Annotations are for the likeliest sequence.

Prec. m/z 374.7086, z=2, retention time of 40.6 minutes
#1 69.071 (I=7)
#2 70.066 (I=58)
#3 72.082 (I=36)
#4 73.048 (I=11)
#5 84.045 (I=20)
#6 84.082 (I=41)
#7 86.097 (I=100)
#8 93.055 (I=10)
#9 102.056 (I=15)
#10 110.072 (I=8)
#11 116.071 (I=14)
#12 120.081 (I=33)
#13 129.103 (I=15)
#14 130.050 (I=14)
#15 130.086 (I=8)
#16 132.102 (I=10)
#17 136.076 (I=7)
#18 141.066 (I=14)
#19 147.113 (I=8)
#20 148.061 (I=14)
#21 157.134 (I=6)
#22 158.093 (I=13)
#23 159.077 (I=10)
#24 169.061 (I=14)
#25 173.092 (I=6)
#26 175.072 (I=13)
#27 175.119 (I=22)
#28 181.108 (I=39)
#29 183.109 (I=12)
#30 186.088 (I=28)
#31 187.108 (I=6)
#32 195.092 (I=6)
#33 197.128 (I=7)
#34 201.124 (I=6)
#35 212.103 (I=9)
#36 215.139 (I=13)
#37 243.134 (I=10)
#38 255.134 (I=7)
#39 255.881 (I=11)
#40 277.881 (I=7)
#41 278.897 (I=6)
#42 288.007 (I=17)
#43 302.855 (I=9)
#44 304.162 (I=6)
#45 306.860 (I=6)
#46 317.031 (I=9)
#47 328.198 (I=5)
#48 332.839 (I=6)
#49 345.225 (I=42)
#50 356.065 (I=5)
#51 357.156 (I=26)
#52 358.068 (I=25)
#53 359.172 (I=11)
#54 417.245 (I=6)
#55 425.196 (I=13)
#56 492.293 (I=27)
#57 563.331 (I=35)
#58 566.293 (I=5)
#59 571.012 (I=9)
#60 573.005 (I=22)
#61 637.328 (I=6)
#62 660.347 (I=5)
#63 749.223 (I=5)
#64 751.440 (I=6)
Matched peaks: 175.119 y1 +R, 345.225 y3 +GL, 492.293 y4 +F, 563.331 y5 +A, 186.088 b2 +AN, 328.198 y3-NH3, 660.347 y6-NH3, 169.061 b2-NH3, 158.093 a2, 86.097 L/I immonium, 120.081 F immonium
Assignment: ANAFGLR [highly likely, 95%]
PTMs: none
Calculated monoisotopic mass: 747.4028 Da
Bond coverage: 4 of 6
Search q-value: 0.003

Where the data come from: Digestion of the proteins employed trypsin. The instrument in this experiment was Q Exactive.